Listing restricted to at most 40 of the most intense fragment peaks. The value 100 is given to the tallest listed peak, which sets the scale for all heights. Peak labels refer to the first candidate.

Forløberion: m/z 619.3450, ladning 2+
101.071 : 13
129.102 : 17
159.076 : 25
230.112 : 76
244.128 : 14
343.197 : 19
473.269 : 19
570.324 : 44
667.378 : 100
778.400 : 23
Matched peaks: 667.378 = y6; 230.112 = b3; 570.324 = y5; 159.076 = b2; 778.400 = y7-18; 343.197 = b4; 473.269 = y4; 129.102 = y1-18; 101.071 = imm. Q
Candidate: TGALVEPPPQTK
Estimated confidence: high
Also possible: none found
Elemental formula: C55H92N14O18; Calculated mass: 1236.6714 Da; Bonds covered: 6 of 11; Protein match: Alpha-1,3-glucanase, putative (AFUA_8G06360, Q4WBY5)

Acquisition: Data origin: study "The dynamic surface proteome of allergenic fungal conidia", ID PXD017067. The digesting enzyme was trypsin. Measurements were performed with Q Exactive as the instrument.